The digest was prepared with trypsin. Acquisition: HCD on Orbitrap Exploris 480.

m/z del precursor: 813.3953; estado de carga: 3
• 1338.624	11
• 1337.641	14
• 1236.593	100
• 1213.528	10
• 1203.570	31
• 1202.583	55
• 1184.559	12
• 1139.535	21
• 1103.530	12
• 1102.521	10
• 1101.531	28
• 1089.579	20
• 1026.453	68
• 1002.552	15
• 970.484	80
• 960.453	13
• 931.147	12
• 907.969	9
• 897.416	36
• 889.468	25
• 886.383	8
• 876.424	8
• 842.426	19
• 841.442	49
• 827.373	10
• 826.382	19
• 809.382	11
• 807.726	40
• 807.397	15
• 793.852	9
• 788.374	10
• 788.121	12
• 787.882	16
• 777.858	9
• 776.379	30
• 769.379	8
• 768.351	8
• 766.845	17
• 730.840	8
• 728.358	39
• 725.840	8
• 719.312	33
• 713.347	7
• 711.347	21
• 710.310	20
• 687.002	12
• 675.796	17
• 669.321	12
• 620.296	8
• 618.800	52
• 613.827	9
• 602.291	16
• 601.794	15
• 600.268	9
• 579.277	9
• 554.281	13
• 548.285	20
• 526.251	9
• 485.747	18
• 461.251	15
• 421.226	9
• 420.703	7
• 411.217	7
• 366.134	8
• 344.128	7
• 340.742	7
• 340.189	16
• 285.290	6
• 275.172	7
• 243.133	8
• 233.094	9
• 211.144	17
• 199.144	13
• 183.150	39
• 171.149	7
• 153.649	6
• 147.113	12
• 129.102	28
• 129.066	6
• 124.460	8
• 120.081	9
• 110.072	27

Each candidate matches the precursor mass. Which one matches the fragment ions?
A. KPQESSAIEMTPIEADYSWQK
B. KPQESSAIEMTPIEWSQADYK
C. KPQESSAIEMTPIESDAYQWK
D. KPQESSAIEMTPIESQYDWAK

Option A, KPQESSAIEMTPIEADYSWQK. Count of matched b and y ions: 21 for A, 16 for B, 17 for C and 17 for D.

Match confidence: 0.90
Assigned peaks:
  129.102 y1-H2O
  147.113 y1
  183.150 int(PI-CO)
  211.144 int(PI)
  233.094 int(MT)
  243.133 int(IE)
  275.172 y2
  340.189 int(PIE)
  421.226 b8^2
  461.251 y3
  485.747 b9^2
  526.251 int(PIEAD)
  548.285 y4
  600.268 int(PQESSA)
  601.794 b11^2
  602.291 b11^2 iso1
  618.800 y10^2
  669.321 y11^2
  711.347 y5
  725.840 y12-H2O^2
  728.358 b7
  807.397 p-H2O^3
  807.726 p-NH3^3
  826.382 y6
  841.442 b8
  897.416 y7
  970.484 b9
  1026.453 y8
  1101.531 b10
  1139.535 y9
  1184.559 b11-H2O
  1202.583 b11
  1236.593 y10
  1337.641 y11